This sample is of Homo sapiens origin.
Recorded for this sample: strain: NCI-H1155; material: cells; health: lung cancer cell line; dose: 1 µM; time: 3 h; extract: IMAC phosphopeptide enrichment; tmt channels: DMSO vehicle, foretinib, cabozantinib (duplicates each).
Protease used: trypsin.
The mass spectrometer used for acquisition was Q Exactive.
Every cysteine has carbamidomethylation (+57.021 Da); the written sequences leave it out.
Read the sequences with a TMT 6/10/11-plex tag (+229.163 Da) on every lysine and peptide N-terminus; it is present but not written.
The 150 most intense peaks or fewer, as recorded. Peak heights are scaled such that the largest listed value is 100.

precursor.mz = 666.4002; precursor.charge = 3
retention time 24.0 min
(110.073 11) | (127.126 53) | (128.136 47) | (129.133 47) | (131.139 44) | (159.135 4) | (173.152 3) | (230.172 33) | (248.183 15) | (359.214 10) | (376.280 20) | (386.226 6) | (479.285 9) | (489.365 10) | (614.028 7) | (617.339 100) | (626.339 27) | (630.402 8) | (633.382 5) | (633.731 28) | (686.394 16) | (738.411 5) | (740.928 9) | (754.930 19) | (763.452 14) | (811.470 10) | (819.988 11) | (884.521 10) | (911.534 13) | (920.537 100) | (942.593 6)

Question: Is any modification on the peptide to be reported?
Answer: No.

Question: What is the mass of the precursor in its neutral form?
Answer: 1996.179 Da, obtained as 3 × (m/z − 1.00728).

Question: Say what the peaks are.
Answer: 110.073 immonium H | 127.126 tag reporter | 128.136 tag reporter | 129.133 tag reporter | 131.139 tag reporter | 230.172 tag ion | 359.214 b1 | 376.280 y1 | 489.365 y2 | 630.402 y6(2+) | 686.394 b7(2+) | 738.411 b4 | 754.930 b8(2+) | 763.452 y8(2+) | 811.470 b9(2+) | 819.988 y9(2+) | 884.521 y5-H2O

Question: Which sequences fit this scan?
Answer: ELHEKFEHLK
Conf.: confident

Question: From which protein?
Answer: Septin-8 (SEPTIN8, Q92599), residues 365 to 374.

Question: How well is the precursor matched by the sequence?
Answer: m/z calculated: 666.3978. Resulting error: +3.7 ppm.

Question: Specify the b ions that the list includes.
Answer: b1, b4, b7, b8 and b9.

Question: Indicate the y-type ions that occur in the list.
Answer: y1, y2, y6, y8 and y9.